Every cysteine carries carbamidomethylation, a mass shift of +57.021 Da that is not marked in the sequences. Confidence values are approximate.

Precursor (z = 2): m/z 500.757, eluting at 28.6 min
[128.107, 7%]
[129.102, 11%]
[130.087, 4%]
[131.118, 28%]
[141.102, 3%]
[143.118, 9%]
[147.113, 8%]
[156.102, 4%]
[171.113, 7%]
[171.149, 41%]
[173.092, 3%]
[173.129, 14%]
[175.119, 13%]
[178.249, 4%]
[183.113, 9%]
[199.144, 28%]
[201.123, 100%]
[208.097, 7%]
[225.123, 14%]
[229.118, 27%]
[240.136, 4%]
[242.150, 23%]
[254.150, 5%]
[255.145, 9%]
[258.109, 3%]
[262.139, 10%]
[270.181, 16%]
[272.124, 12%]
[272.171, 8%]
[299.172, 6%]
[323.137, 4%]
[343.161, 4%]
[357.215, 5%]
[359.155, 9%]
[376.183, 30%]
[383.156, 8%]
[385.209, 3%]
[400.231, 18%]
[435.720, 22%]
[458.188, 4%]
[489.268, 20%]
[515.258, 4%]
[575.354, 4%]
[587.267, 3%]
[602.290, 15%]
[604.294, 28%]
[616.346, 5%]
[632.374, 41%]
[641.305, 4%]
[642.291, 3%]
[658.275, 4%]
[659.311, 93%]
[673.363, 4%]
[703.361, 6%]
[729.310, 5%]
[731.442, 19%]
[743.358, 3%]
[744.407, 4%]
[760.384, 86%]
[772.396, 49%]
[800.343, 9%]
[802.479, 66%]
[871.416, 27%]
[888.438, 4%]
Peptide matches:
  DIIGSDQPR: 0.99
Mods: none
Calculated monoisotopic mass: 999.4985 Da
Backbone bonds with an ion: 7 of 8
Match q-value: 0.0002
Measured neutral mass: 999.499 Da
Order not shown by the fragments: D1-I2
Fragment ions: 175.119 = y1, 201.123 = a2, 229.118 = b2, 255.145 = y2-NH3, 272.171 = y2, 400.231 = y3, 515.258 = y4, 602.290 = y5, 641.305 = y6-H2O, 642.291 = y6-NH3, 659.311 = y6, 772.396 = y7
Likely also present: LQGVDINDK (2+, m/z 501.27): 147.113 = y1, 242.150 = b2, 262.139 = y2, 299.172 = b3, 376.183 = y3, 489.268 = y4, 604.294 = y5, 703.361 = y6, 760.384 = y7, 888.438 = y8

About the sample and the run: Biological source: Moorella thermoacetica ATCC 39073. Recorded for this sample: strain: ATCC 39073. Proteolytic enzyme: trypsin. Fragment spectra were generated by HCD and measured on Orbitrap Fusion Lumos.